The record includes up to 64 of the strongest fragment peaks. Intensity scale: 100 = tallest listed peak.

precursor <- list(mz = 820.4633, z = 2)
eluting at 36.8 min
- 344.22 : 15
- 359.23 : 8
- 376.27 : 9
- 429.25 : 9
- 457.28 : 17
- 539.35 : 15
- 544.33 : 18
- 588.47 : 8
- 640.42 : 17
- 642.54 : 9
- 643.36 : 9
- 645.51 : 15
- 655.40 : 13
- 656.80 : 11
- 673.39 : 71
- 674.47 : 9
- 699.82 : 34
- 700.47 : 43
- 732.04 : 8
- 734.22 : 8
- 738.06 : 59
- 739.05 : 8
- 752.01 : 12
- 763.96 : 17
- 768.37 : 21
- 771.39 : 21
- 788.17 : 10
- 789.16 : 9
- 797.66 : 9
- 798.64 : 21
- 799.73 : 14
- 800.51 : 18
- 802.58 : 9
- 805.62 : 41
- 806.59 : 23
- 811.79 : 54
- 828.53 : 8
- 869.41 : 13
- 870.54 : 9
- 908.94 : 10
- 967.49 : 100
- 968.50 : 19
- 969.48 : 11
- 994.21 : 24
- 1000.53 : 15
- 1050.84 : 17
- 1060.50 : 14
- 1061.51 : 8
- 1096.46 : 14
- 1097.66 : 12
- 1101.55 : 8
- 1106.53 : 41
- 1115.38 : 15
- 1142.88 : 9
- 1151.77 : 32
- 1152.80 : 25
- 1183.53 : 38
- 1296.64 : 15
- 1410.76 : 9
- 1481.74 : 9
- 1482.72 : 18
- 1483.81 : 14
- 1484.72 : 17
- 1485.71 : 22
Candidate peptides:
1) (+229.16)-NLSEPVMTYK(+229.16) (firm)
PTMs: a TMT 6/10/11-plex tag on the N-terminus and a TMT 6/10/11-plex tag on K10
Molecular formula: C68[13C]8H124N14[15N]2O21S
Mass error: +3.9 ppm
Matched intensity: 40%
Cleavages seen: 8 of 9
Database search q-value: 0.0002
Species: Mus musculus
Observed mass: 1638.912 Da
Residues whose order the peaks leave open: P5-V6
Fragment annotation: 967.49 y6; 673.39 b4; 811.79 precursor-H2O++; 1183.53 y8; 771.39 y4; 968.50 y6 isotope; 544.33 b3; 640.42 y3; 457.28 b2; 344.22 b1; 1296.64 y9; 539.35 y2; 1000.53 b7; 1096.46 y7; 869.41 b6; 655.40 b4-H2O; 376.27 y1; 429.25 a2; 674.47 b4 isotope; 1101.55 b8; 359.23 y1-NH3

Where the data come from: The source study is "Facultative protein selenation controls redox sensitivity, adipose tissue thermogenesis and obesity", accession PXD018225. Species of origin: Mus musculus. Protein digestion was performed with trypsin. Mass spectrometer LTQ Orbitrap Velos, fragmentation CID. Fragment m/z values are accurate only to about 0.5.